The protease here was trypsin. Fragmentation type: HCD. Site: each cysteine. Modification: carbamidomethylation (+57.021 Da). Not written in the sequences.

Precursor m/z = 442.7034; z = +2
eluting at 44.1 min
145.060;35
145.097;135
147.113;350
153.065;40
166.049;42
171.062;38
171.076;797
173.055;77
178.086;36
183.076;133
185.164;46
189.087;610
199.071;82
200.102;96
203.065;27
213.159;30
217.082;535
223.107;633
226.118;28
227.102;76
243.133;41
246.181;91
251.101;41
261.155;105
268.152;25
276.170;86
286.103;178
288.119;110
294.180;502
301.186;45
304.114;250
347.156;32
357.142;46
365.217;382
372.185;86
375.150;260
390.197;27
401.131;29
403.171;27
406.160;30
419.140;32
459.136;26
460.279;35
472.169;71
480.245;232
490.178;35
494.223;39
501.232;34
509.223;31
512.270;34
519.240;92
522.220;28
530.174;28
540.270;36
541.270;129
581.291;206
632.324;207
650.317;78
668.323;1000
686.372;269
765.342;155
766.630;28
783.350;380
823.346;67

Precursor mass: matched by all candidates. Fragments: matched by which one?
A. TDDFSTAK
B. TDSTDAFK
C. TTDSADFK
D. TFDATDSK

TDSTDAFK, option B. Totals of matched b and y ions: 4 for A, 9 for B, 4 for C and 2 for D.

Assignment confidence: firm, 99%
Identified fragments:
ion	m/z
y6	668.323
a2	189.087
b2	217.082
y2	294.180
y3	365.217
y7	783.350
y1	147.113
int(STDA)	375.150
b3	304.114
y4	480.245
y5	581.291
b3-H2O	286.103
y7-H2O	765.342
int(TDA)	288.119
y2-H2O	276.170
b2-H2O	199.071
y6-H2O	650.317
int(DSTD)	419.140
int(DS)	203.065